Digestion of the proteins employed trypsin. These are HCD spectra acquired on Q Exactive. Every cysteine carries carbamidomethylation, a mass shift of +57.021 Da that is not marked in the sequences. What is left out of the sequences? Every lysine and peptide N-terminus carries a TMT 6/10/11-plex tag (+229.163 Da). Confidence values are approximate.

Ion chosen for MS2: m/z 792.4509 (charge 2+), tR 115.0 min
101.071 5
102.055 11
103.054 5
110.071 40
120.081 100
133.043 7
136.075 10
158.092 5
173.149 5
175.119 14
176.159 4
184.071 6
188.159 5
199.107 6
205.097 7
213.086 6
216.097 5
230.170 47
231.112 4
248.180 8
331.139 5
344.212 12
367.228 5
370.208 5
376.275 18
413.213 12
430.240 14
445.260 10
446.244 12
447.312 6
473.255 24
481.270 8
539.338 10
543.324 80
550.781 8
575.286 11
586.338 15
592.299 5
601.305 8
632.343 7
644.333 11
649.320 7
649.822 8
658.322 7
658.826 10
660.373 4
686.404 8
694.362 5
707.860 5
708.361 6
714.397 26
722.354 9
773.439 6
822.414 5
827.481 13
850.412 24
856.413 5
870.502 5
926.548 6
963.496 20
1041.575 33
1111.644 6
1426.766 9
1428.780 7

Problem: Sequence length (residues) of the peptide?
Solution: Residue count: 12.

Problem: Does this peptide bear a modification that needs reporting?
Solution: The answer is no.

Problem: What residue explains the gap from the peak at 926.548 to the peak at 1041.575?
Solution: Delta = 115.027; match: aspartate (D) (residue mass 115.027).

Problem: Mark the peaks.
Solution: {"175.119": "y1", "430.240": "y4", "543.324": "y5", "870.502": "y8", "1111.644": "y10", "344.212": "b1", "473.255": "b2", "586.338": "b3", "714.397": "b4", "827.481": "b5", "926.548": "b6", "1041.575": "b7", "158.092": "y1-NH3", "413.213": "y4-NH3", "370.208": "y7-H2O 2+", "445.260": "a2", "101.071": "imm. Q", "102.055": "imm. E", "230.170": "cleaved tag"}

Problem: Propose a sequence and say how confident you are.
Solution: NELQLVDLPTGR
Confidence: almost certain
Runners-up: none in contention
Further peaks fit a co-eluting peptide: HNYPDLTDQDCNGDMCNLSFYK (4+, m/z 792.11): y1 376.275, b2 481.270, y2 539.338, b3 644.333, y3 686.404, y4 773.439, b5 856.413